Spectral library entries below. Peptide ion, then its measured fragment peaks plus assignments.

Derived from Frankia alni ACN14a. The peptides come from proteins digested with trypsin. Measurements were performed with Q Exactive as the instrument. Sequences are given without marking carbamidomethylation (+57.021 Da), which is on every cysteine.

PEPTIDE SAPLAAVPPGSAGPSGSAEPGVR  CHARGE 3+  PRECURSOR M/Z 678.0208
pico 711.853 intens. 1.000 "y16++"
pico 967.448 intens. 0.453
pico 428.261 intens. 0.328 "y4+"
pico 532.754 intens. 0.324
pico 956.486 intens. 0.220 "y10+"
pico 707.331 intens. 0.208
pico 772.397 intens. 0.200 "y8+"
pico 422.240 intens. 0.196 "b5-H2O+"
pico 970.388 intens. 0.185
pico 493.277 intens. 0.184 "b6-H2O+"
pico 663.325 intens. 0.176 "y15++"
pico 353.217 intens. 0.172 "int(APLA)"
pico 859.429 intens. 0.147 "y9+"
pico 282.181 intens. 0.145 "int(APL)"
pico 1013.504 intens. 0.145 "y11+"
pico 703.354 intens. 0.141 "y16-H2O++ iso1"
pico 478.746 intens. 0.135 "y10++"
pico 175.119 intens. 0.133 "y1+"
pico 870.395 intens. 0.133
pico 773.410 intens. 0.120
pico 478.265 intens. 0.116
pico 955.527 intens. 0.110
pico 452.287 intens. 0.109 "int(PLAAV)"
pico 702.848 intens. 0.109 "y16-H2O++"
pico 1064.497 intens. 0.094
pico 823.305 intens. 0.094
pico 620.300 intens. 0.092
pico 211.144 intens. 0.090 "int(PL)"
pico 519.251 intens. 0.088
pico 511.288 intens. 0.086 "b6+"
pico 715.371 intens. 0.083 "y7+"
pico 995.445 intens. 0.083
pico 351.204 intens. 0.083 "b4-H2O+"
pico 467.224 intens. 0.083 "int(PPGSAG)"
pico 183.149 intens. 0.079 "int(PL-CO)"
pico 628.347 intens. 0.073 "y6+"
pico 1325.659 intens. 0.071 "y15+"
pico 232.140 intens. 0.067
pico 604.310 intens. 0.063
pico 484.227 intens. 0.060
pico 463.183 intens. 0.059
pico 171.113 intens. 0.059 "int(AV)"
pico 610.359 intens. 0.058 "b7+"
pico 942.380 intens. 0.058
pico 592.349 intens. 0.056 "b7-H2O+"
pico 557.308 intens. 0.053 "y5+"
pico 822.949 intens. 0.049
pico 410.203 intens. 0.048 "int(PPGSA)"
pico 333.188 intens. 0.048
pico 440.252 intens. 0.048 "b5+"
pico 1326.641 intens. 0.047
pico 432.168 intens. 0.046
pico 233.127 intens. 0.046
pico 889.482 intens. 0.043
pico 209.104 intens. 0.042
pico 155.081 intens. 0.041 "int(PG)"
pico 339.167 intens. 0.040 "int(PPGS)"
pico 1228.606 intens. 0.040 "y14+"
pico 605.305 intens. 0.039
pico 767.368 intens. 0.039
pico 507.253 intens. 0.039 "y11++"
pico 218.150 intens. 0.039
pico 256.128 intens. 0.039 "b3+"
pico 960.496 intens. 0.038
pico 953.367 intens. 0.038
pico 807.324 intens. 0.038
pico 651.313 intens. 0.037
pico 1084.540 intens. 0.037 "y12+"
pico 449.212 intens. 0.036
pico 858.468 intens. 0.036
pico 614.325 intens. 0.036
pico 793.363 intens. 0.036
pico 676.280 intens. 0.036
pico 542.329 intens. 0.035
pico 546.213 intens. 0.035
pico 824.370 intens. 0.035
pico 242.150 intens. 0.035 "int(AAV)"
pico 928.488 intens. 0.035 "y21-H2O++"
pico 709.280 intens. 0.034
pico 699.872 intens. 0.034
pico 690.325 intens. 0.033
pico 411.231 intens. 0.032 "y4-NH3+"
pico 321.155 intens. 0.032
pico 693.840 intens. 0.032
pico 283.141 intens. 0.032
pico 654.311 intens. 0.031 "y15-H2O++"
pico 925.414 intens. 0.031
pico 238.119 intens. 0.031 "b3-H2O+"
pico 529.215 intens. 0.029
pico 147.113 intens. 0.028
pico 185.164 intens. 0.028
pico 704.338 intens. 0.028
pico 541.825 intens. 0.028
pico 382.208 intens. 0.028
pico 842.892 intens. 0.028
pico 197.128 intens. 0.027 "int(VP)"
pico 311.172 intens. 0.027
pico 224.103 intens. 0.027
pico 1046.540 intens. 0.027
pico 795.347 intens. 0.027
Certainty: 99%

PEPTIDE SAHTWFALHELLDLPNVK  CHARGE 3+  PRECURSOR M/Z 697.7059
pico 457.277 intens. 1.000 "y4+"
pico 570.362 intens. 0.613 "y5+"
pico 590.780 intens. 0.489 "b10++"
pico 761.377 intens. 0.480 "b13++"
pico 212.103 intens. 0.469 "int(PN)"
pico 911.559 intens. 0.453 "y8+"
pico 296.135 intens. 0.449 "b3+"
pico 1040.600 intens. 0.428 "y9+"
pico 798.472 intens. 0.414 "y7+"
pico 914.453 intens. 0.379 "b8+"
pico 685.389 intens. 0.345 "y6+"
pico 801.369 intens. 0.345 "b7+"
pico 278.125 intens. 0.295 "b3-H2O+"
pico 239.114 intens. 0.267 "int(HT)"
pico 589.333 intens. 0.262 "y10++"
pico 397.183 intens. 0.251 "b4+"
pico 526.259 intens. 0.244 "b9++"
pico 147.113 intens. 0.236 "y1+"
pico 311.172 intens. 0.233 "int(PNV)"
pico 896.443 intens. 0.231 "b8-H2O+"
pico 788.446 intens. 0.225
pico 246.181 intens. 0.209 "y2+"
pico 647.323 intens. 0.199 "b11++"
pico 756.381 intens. 0.192
pico 675.363 intens. 0.191
pico 511.746 intens. 0.183
pico 1177.657 intens. 0.181 "y10+"
pico 581.774 intens. 0.174 "b10-H2O++"
pico 752.374 intens. 0.173 "b13-H2O++"
pico 502.742 intens. 0.164
pico 267.109 intens. 0.163 "int(HE)"
pico 682.344 intens. 0.159
pico 898.489 intens. 0.156 "y15++"
pico 186.124 intens. 0.143 "int(NV-CO)"
pico 673.338 intens. 0.143
pico 1226.619 intens. 0.142
pico 440.256 intens. 0.140
pico 721.393 intens. 0.136
pico 639.012 intens. 0.132
pico 608.303 intens. 0.127
pico 783.354 intens. 0.123 "b7-H2O+"
pico 730.327 intens. 0.120 "b6+"
pico 738.372 intens. 0.119
pico 885.427 intens. 0.117
pico 331.125 intens. 0.114
pico 360.226 intens. 0.107 "y3+"
pico 288.134 intens. 0.106 "int(TW)"
pico 604.328 intens. 0.102
pico 447.225 intens. 0.101
pico 634.336 intens. 0.101
pico 886.443 intens. 0.099
pico 847.970 intens. 0.099 "y14++"
pico 380.193 intens. 0.098 "int(LHE)"
pico 645.019 intens. 0.098 "y16+++"
pico 633.334 intens. 0.097
pico 175.119 intens. 0.097
pico 568.288 intens. 0.096
pico 784.372 intens. 0.096
pico 517.255 intens. 0.092 "b9-H2O++"
pico 583.261 intens. 0.086 "b5+"
pico 209.103 intens. 0.085 "int(AH)"
pico 854.510 intens. 0.081
pico 887.513 intens. 0.080
pico 343.198 intens. 0.079 "y6++"
pico 733.407 intens. 0.076
pico 565.251 intens. 0.076 "b5-H2O+"
pico 379.174 intens. 0.075 "b4-H2O+"
pico 438.219 intens. 0.075
pico 754.925 intens. 0.074 "y13++"
pico 988.564 intens. 0.070
pico 435.203 intens. 0.070 "int(TWF)"
pico 214.119 intens. 0.066 "int(NV)"
pico 313.187 intens. 0.066
pico 939.501 intens. 0.064
pico 643.293 intens. 0.064
pico 1111.597 intens. 0.064
pico 1339.704 intens. 0.063
pico 405.186 intens. 0.063
pico 652.366 intens. 0.063
pico 325.189 intens. 0.063 "int(LPN)"
pico 424.259 intens. 0.062
pico 998.506 intens. 0.061
pico 601.312 intens. 0.061
pico 1125.570 intens. 0.061
pico 1022.584 intens. 0.061 "y9-H2O+"
pico 712.322 intens. 0.060 "b6-H2O+"
pico 638.316 intens. 0.060 "b11-H2O++"
pico 249.098 intens. 0.059 "int(HE-H2O)"
pico 691.702 intens. 0.059 "parent-H2O+++"
pico 342.203 intens. 0.059 "int(LLD)"
pico 792.425 intens. 0.059
pico 184.109 intens. 0.059 "int(PN-CO)"
pico 506.238 intens. 0.058 "int(TWFA)"
pico 559.285 intens. 0.056
pico 728.388 intens. 0.055
pico 213.087 intens. 0.055
pico 251.151 intens. 0.055 "int(LH)"
pico 539.278 intens. 0.055
pico 681.392 intens. 0.055 "y12++"
pico 576.784 intens. 0.055
Certainty: 99%